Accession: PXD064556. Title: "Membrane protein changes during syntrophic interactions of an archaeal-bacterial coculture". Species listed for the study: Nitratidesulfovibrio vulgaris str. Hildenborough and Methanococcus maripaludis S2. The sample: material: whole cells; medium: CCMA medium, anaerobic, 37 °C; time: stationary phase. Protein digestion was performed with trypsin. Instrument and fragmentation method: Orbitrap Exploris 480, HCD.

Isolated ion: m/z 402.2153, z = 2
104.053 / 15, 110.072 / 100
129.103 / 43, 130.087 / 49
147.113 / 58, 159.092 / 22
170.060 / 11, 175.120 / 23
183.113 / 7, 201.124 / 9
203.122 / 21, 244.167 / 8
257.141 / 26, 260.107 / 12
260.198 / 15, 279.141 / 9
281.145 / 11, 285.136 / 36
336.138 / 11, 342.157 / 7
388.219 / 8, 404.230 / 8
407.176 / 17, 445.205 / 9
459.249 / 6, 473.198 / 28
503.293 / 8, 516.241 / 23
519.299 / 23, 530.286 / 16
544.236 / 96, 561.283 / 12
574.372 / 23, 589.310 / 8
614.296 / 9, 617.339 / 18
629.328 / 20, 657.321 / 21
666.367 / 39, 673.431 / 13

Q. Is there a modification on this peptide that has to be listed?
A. None to report.

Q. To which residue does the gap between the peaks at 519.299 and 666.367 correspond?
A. Between the peaks lies a gap of 147.068, matching phenylalanine (F), for which the residue mass is 147.068.

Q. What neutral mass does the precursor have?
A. The expression (m/z − 1.00728) × 2 evaluates to 802.416 Da.

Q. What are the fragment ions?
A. 147.113 [y1 +K], 260.198 [y2 +I], 519.299 [y5 +GMA], 666.367 [y6 +F], 285.136 [b2 +HF], 342.157 [b3 +G], 473.198 [b4 +M], 544.236 [b5 +A], 657.321 [b6 +I], 129.103 [y1-H2O], 130.087 [y1-NH3], 257.141 [a2], 445.205 [a4], 516.241 [a5], 629.328 [a6], 260.107 [int GMA], 336.138 [int FGM], 407.176 [int FGMA], 104.053 [imm(M)], 110.072 [imm(H)]

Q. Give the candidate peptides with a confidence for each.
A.
1) HFGMAIK: 0.90